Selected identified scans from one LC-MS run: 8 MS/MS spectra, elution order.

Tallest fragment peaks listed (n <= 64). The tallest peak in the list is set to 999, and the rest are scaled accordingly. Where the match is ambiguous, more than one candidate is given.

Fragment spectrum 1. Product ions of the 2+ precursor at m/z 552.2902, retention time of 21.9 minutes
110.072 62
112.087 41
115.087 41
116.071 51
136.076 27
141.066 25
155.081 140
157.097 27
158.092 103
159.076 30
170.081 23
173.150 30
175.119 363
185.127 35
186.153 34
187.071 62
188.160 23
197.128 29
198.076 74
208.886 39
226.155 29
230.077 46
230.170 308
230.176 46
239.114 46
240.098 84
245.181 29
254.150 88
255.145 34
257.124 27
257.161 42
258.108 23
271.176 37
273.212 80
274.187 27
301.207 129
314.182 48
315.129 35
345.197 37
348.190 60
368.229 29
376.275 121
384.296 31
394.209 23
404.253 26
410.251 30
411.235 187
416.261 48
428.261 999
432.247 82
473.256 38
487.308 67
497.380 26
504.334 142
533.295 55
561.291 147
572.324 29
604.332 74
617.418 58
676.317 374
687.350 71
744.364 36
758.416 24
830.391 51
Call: (tmt)-AMEDPGVR
P(correct): 99%
Alternatives: none
PTMs: a TMT 6/10/11-plex tag on the N-terminus
Intensity explained: 63%
Taxon: Homo sapiens
Order taken from the database: P5-G6
Identified fragments:
mz,ion
428.261,y4
676.317,b4
175.119,y1
230.170,intact tag
411.235,y4-NH3
561.291,b3
155.081,int PG
301.207,b1
158.092,y1-NH3
254.150,int PGV
432.247,b2
273.212,a1
533.295,a3
830.391,b6
314.182,y3-NH3
257.161,y2-NH3
112.087,R-NH3 immonium
410.251,y4-H2O
157.097,int GV
274.187,y2
404.253,a2

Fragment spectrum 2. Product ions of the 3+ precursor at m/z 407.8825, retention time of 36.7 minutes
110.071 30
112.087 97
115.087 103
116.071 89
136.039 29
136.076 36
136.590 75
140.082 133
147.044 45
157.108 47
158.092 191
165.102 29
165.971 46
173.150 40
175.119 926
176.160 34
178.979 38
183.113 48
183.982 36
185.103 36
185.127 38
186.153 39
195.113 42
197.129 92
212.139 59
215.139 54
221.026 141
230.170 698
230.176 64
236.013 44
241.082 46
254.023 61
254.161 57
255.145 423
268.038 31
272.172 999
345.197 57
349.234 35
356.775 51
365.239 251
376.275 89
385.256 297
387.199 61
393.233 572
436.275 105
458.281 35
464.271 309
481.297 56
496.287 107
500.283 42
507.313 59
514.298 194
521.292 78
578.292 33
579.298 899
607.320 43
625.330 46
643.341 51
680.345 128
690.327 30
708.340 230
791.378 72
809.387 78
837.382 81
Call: (tmt)-YADEEIPR
P(correct): 99%
Alternatives: none
PTMs: a TMT 6/10/11-plex tag on the N-terminus
Intensity explained: 76%
Taxon: Homo sapiens
Order taken from the database: none
Identified fragments:
mz,ion
272.172,y2
175.119,y1
579.298,b3
230.170,intact tag
393.233,b1
255.145,y2-NH3
464.271,b2
385.256,y3
365.239,a1
708.340,b4
514.298,y4
158.092,y1-NH3
680.345,a4
496.287,y4-H2O
436.275,a2
112.087,R-NH3 immonium
837.382,b5
809.387,a5
136.590,y2^2
254.161,y2-H2O
643.341,y5
157.108,y1-H2O
625.330,y5-H2O
136.076,Y immonium
690.327,b4-H2O

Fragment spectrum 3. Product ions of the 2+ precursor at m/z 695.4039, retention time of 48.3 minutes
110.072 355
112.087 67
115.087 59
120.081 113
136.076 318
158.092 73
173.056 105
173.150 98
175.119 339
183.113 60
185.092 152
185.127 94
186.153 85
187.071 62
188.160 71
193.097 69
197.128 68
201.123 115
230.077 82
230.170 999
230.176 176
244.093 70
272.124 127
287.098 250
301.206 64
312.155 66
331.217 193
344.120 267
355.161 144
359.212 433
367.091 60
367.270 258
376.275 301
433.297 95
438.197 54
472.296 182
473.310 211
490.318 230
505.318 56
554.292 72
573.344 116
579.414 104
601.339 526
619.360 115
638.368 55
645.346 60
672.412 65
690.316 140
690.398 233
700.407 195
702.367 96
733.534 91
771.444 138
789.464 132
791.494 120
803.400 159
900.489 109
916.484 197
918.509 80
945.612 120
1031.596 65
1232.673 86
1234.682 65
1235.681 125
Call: (tmt)-ELEVAEGGK(tmt)
P(correct): 99%
Alternatives: none
PTMs: a TMT 6/10/11-plex tag on the N-terminus and a TMT 6/10/11-plex tag on K9
Intensity explained: 43%
Taxon: Homo sapiens
Order taken from the database: none
Identified fragments:
mz,ion
230.170,intact tag
601.339,b3
359.212,b1
376.275,y1
690.398,y5
490.318,y3
700.407,b4
331.217,a1
472.296,b2
771.444,b5
789.464,y6
573.344,a3
619.360,y4
900.489,b6
433.297,y2
918.509,y7
244.093,int EGG
1031.596,y8
672.412,a4

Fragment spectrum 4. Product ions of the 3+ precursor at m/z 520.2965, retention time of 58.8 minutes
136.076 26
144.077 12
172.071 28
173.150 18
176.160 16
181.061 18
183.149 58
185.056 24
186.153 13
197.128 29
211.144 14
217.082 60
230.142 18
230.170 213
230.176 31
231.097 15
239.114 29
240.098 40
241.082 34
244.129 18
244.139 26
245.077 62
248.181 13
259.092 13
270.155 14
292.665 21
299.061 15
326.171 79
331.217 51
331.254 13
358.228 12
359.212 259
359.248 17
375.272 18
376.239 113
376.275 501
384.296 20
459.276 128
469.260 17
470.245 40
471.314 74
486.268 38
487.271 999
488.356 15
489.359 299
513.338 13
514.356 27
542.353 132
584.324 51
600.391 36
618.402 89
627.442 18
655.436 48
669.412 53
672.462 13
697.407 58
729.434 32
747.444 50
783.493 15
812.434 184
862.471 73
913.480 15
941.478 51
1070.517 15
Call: (tmt)-EQPLDEELK(tmt)
P(correct): 99%
Alternatives: none
PTMs: a TMT 6/10/11-plex tag on the N-terminus and a TMT 6/10/11-plex tag on K9
Intensity explained: 78%
Taxon: Homo sapiens
Order taken from the database: none
Identified fragments:
mz,ion
487.271,b2
376.275,y1
489.359,y2
359.212,b1
230.170,intact tag
812.434,b5
459.276,a2
618.402,y3
326.171,int PLD
862.471,y5
245.077,int DE
217.082,int DE-CO
183.149,int PL-CO
697.407,b4
669.412,a4
584.324,b3
941.478,b6
331.217,a1
747.444,y4
470.245,b2-NH3
600.391,y3-H2O
241.082,int EE-H2O
729.434,y4-H2O
359.248,y1-NH3
469.260,b2-H2O
231.097,int EE-CO
1070.517,b7
913.480,a6
211.144,int PL
259.092,int EE

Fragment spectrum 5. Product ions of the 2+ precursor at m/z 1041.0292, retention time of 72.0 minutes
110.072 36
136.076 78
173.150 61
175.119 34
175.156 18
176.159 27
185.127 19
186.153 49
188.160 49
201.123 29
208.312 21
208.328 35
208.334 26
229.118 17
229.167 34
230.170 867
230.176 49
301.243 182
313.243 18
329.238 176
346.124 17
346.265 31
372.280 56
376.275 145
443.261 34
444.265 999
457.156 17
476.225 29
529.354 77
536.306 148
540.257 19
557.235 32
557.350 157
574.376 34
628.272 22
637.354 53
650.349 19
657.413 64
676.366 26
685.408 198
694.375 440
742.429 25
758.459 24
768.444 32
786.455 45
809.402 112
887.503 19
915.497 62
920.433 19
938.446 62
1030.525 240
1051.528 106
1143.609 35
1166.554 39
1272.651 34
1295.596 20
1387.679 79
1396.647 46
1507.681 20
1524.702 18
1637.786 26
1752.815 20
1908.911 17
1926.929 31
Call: (tmt)-VDIQTEDLEDGTC(cam)K(tmt)
P(correct): 99%
Alternatives: none
PTMs: a TMT 6/10/11-plex tag on the N-terminus, carbamidomethylation on C13 and a TMT 6/10/11-plex tag on K14
Intensity explained: 83%
Taxon: Homo sapiens
Order taken from the database: none
Identified fragments:
mz,ion
444.265,b2
230.170,intact tag
694.375,y4
1030.525,b7
685.408,b4
301.243,a1
329.238,b1
557.350,b3
536.306,y2
376.275,y1
809.402,y5
1051.528,y7
1387.679,b10
529.354,a3
657.413,a4
915.497,b6
938.446,y6
637.354,y3
1396.647,y10
786.455,b5
1166.554,y8
1143.609,b8
1272.651,b9
768.444,b5-H2O
201.123,int DI-CO
1637.786,y12
676.366,y4-H2O
758.459,a5
1295.596,y9
1752.815,y13
1507.681,y11-NH3
887.503,a6
920.433,y6-H2O
1524.702,y11
229.118,int DI
346.124,int TED

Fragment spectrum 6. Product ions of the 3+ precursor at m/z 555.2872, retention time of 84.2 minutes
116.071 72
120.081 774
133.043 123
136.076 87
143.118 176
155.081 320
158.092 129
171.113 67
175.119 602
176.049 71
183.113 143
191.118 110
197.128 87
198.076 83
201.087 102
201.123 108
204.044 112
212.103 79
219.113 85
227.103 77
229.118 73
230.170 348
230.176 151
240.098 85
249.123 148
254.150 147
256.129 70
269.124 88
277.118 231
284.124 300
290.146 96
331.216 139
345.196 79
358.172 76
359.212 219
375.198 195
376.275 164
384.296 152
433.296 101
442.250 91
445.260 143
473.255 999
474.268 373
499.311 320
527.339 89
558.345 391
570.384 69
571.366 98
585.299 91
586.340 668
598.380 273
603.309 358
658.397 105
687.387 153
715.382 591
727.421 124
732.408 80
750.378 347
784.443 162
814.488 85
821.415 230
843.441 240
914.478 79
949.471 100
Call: (tmt)-ENLEQAFEVAER
P(correct): 99%
Alternatives: none
PTMs: a TMT 6/10/11-plex tag on the N-terminus
Intensity explained: 67%
Taxon: Homo sapiens
Order taken from the database: A10-E11
Identified fragments:
mz,ion
473.255,b2
120.081,F immonium
586.340,b3
175.119,y1
715.382,b4
558.345,a3
474.268,y4
603.309,y5
230.170,intact tag
750.378,y6
843.441,b5
277.118,int FE
821.415,y7
359.212,b1
375.198,y3
143.118,int VA-CO
687.387,a4
249.123,int FE-CO
445.260,a2
331.216,a1
158.092,y1-NH3
191.118,int AF-CO
201.123,int EV-CO
201.087,int AE
949.471,y8
585.299,y5-H2O
219.113,int AF
914.478,b6
358.172,y3-NH3
229.118,int EV
171.113,int VA

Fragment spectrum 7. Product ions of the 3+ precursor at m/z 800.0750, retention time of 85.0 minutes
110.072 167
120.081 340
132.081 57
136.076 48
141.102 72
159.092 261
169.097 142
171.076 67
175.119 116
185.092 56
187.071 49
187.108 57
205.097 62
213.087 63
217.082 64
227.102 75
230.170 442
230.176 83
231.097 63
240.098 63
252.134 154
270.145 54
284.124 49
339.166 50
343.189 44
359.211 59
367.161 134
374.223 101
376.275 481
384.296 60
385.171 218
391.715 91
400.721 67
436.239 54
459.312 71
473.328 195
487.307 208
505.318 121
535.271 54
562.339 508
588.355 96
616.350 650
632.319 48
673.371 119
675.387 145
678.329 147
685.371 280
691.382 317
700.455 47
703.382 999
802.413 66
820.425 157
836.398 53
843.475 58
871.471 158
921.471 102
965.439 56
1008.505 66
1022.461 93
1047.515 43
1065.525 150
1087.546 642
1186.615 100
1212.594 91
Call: (tmt)-GSLESPATDVFGSTEEGEK(tmt)
P(correct): 99%
Alternatives: none
PTMs: a TMT 6/10/11-plex tag on the N-terminus and a TMT 6/10/11-plex tag on K19
Intensity explained: 77%
Taxon: Homo sapiens
Order taken from the database: G1-S2, P6-A7, T8-D9
Identified fragments:
mz,ion
703.382,b5
616.350,b4
1087.546,b9
562.339,y3
376.275,y1
230.170,intact tag
120.081,F immonium
691.382,y4
685.371,b5-H2O
385.171,int ESPA
487.307,b3
871.471,b7
820.425,y5
252.134,int PAT-H2O
1065.525,y8
675.387,a5
169.097,int PA
505.318,y2
673.371,y4-H2O
921.471,y6
374.223,b2
1186.615,b10
588.355,a4
1212.594,y9
141.102,int PA-CO
459.312,a3
802.413,y5-H2O
1008.505,y7
217.082,int ES
213.087,int TE-H2O
231.097,int TE
205.097,int FG
843.475,a7
185.092,int SP
270.145,int PAT
187.071,int EG
1047.515,y8-H2O
Probably mixed in: (tmt)-EFGDTGEGWETVEMHPAYTEEELRR (4+, m/z 800.12): y1 175.119, b4 678.329, b6 836.398, b7 965.439, b8 1022.461

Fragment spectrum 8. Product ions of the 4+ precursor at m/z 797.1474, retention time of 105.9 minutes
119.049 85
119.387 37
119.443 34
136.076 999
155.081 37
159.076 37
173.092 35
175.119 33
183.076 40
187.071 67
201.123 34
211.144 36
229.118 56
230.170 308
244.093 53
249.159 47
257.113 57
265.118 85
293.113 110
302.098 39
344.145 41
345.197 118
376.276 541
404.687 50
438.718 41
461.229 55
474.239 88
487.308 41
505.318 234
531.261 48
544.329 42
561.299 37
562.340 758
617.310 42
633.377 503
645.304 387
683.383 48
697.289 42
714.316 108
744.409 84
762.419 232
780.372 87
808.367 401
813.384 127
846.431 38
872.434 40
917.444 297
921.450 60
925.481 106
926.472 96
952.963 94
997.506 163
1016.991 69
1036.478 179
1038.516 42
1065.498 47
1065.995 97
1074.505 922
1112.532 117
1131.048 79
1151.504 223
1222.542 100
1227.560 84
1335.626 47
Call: (tmt)-DEGNYLDDALVRQDAQDLYEAGEK(tmt)
P(correct): 99%
Alternatives: none
PTMs: a TMT 6/10/11-plex tag on the N-terminus and a TMT 6/10/11-plex tag on K24
Intensity explained: 84%
Taxon: Homo sapiens
Order taken from the database: V11-D14
Identified fragments:
mz,ion
136.076,Y immonium
1074.505,b17^2
562.340,y3
376.276,y1
633.377,y4
808.367,b5
645.304,b4
230.170,intact tag
917.444,b14^2
505.318,y2
762.419,y5
1151.504,b8
1036.478,b7
345.197,b1
293.113,int YE
925.481,y6
1222.542,b9
1065.995,b17-NH3^2
952.963,b15^2
474.239,b2
780.372,a5
265.118,int YE-CO
744.409,y5-H2O
1131.048,b18^2
1016.991,b16^2
187.071,int EG
921.450,b6
229.118,int LD
244.093,int QD
531.261,b3
1065.498,b17-H2O^2
1335.626,b10
544.329,y3-H2O
617.310,a4
487.308,y2-H2O
344.145,int LDD
302.098,int DDA
159.076,int EG-CO
201.123,int LD-CO

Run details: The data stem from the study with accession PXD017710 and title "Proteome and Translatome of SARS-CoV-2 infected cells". The sample originates from Homo sapiens. Human cells were infected with SARS-CoV-2 and their proteome and translatome were profiled at 2, 6, 10 and 24 hours after infection. Samples were multiplexed with TMT labelling, with a bridge channel of control sample, and the pooled multiplex was fractionated by high-pH reversed-phase chromatography. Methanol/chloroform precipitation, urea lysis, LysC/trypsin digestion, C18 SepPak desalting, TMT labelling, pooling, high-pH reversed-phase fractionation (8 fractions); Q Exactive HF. The sample: run type: fraction series; material: cells; fraction: 1. For digestion, trypsin was used. Instrument: Q Exactive HF (fragmentation by HCD).